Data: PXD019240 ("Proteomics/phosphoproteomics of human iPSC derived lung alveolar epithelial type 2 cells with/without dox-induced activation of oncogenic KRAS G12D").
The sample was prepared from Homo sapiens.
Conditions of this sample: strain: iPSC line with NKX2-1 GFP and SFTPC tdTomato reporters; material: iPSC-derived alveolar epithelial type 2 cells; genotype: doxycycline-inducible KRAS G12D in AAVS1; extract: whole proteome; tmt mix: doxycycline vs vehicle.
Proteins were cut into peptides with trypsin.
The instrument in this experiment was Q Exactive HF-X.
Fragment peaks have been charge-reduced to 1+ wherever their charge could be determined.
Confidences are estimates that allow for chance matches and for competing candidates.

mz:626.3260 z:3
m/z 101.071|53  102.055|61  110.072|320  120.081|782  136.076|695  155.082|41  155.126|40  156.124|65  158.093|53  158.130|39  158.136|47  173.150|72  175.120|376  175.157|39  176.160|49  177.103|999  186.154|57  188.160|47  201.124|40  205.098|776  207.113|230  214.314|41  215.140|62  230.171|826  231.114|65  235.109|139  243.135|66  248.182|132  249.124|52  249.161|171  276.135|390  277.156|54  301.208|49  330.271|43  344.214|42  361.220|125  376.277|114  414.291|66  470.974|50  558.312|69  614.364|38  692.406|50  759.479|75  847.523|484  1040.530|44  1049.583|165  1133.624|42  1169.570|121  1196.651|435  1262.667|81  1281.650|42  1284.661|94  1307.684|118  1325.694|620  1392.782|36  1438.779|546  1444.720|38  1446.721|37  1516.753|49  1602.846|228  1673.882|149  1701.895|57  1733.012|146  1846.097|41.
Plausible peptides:
1) GFAYIEFSDK(tmt)ESVR - 99%
Chemical formula: C83[13C]4H130N19[15N]O26
Mass error: -0.4 ppm
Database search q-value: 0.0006
Precursor neutral mass: 1875.956 Da
Residues whose order the peaks leave open: G1-F2, S8-D9, K10-E11, S12-V13
Peak labels:
ion	m/z
imm. E	102.055
imm. F	120.081
imm. Y	136.076
y1-NH3	158.093
y1	175.120
a2	177.103
b2	205.098
int(AY-CO)	207.113
int(IE-CO)	215.140
whole tag	230.171
int(AY)	235.109
int(IE)	243.135
int(YI-CO)	249.161
b3	276.135
int(YI)	277.156
y3	361.220
y5	847.523
y7	1049.583
y8	1196.651
y9-H2O	1307.684
y9	1325.694
y10	1438.779
b11	1516.753